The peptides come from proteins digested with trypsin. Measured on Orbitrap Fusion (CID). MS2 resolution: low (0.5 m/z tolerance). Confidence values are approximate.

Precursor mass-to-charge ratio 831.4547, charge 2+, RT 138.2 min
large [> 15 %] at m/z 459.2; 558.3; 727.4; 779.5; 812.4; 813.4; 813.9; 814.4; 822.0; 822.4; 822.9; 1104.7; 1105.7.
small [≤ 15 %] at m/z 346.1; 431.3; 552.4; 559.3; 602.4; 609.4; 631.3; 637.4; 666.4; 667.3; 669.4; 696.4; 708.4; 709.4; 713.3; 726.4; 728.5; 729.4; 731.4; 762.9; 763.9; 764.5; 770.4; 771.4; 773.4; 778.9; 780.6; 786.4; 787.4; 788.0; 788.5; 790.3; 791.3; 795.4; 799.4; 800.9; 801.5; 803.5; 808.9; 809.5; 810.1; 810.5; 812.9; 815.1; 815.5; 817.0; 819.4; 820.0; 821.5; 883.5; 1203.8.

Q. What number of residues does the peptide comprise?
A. Length: 13 residues.

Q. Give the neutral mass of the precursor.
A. It is 1660.895 Da, since (m/z − 1.00728) × 2 gives that value.

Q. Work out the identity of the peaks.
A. 552.4 (y2 +TK[iTRAQ8plex]), 609.4 (y3 +G), 708.4 (y4 +V), 779.5 (y5 +A), 1104.7 (y8 +PDI), 1203.8 (y9 +V), 602.4 (y9 2+), 346.1 (b3 +[Acetyl]-MDG), 459.2 (b4 +I), 558.3 (b5 +V), 770.4 (b7 +PD), 883.5 (b8 +I), 637.4 (b6-H2O), 431.3 (a4), 822.4 (precursor-H2O 2+), 559.3 (b5 isotope), 780.6 (y5 isotope), 1105.7 (y8 isotope)

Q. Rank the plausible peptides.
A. [Acetyl]-MDGIVPDIAVGTK[iTRAQ8plex]
Confidence in the match: high, 99%

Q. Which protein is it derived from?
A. Polypyrimidine tract-binding protein 1 (Ptbp1, Q00438), residues 1 to 13.

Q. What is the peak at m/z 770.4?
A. The ion b7 accounts for m/z 770.4: the first 7 residues (MDGIVPD), charge 1+.

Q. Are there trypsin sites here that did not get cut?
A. No site was missed.

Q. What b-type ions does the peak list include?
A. b3, b4, b5, b7 and b8.